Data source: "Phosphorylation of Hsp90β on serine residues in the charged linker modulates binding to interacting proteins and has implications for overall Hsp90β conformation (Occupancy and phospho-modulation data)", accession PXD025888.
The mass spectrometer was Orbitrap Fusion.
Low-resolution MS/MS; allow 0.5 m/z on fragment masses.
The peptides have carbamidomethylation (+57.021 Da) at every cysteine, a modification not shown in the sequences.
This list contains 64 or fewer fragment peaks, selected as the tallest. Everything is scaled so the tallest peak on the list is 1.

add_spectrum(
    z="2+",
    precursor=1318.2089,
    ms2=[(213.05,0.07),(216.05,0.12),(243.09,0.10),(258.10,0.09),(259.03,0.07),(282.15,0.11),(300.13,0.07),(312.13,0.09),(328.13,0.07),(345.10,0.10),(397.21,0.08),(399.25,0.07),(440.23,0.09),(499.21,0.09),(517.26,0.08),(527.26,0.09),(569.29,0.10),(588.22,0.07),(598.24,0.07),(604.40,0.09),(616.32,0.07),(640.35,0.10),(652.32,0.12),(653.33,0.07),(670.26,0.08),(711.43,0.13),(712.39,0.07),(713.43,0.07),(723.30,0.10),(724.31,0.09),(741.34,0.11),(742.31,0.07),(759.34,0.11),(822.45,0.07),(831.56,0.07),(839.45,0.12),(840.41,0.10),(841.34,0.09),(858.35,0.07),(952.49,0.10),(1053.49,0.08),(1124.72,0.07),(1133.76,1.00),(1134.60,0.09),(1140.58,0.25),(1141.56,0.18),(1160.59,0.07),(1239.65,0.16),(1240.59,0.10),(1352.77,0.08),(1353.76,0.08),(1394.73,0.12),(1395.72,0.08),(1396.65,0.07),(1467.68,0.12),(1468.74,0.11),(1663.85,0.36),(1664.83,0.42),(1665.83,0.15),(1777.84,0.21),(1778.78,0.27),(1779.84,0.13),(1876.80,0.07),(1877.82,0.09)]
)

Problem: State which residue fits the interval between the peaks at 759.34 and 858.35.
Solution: The gap is 99.01, which matches valine (V), residue mass 99.07.

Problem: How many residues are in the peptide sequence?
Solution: It contains 24 residues.

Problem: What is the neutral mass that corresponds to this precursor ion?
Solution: Computed: 2634.403 Da. Method: (m/z − 1.00728) × 2.

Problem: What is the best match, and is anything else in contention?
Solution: EISQETAVNPVDIVSTLQALQMLK(+8) (confidence 0.99)

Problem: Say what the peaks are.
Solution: b2 (243.09), b3-18 (312.13), y3 (399.25), b4-18 (440.23), y4 (527.26), b5-18 (569.29), y5 (640.35), b6-18 (670.26), y6 (711.43), y6 M+1 (712.39), b7-18 (741.34), b7 (759.34), y7-17 (822.45), y7 (839.45), b8 (858.35), y8 (952.49), y9 (1053.49), y10 (1140.58), y10 M+1 (1141.56), y11 (1239.65), y11 M+1 (1240.59), y12 (1352.77), y12 M+1 (1353.76), b13 (1396.65), y13 (1467.68), y13 M+1 (1468.74), y15 (1663.85), y15 M+1 (1664.83), y16 (1777.84), b17-18 (1778.78)

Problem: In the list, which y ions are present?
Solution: y3, y4, y5, y6, y7, y8, y9, y10, y11, y12, y13, y15 and y16.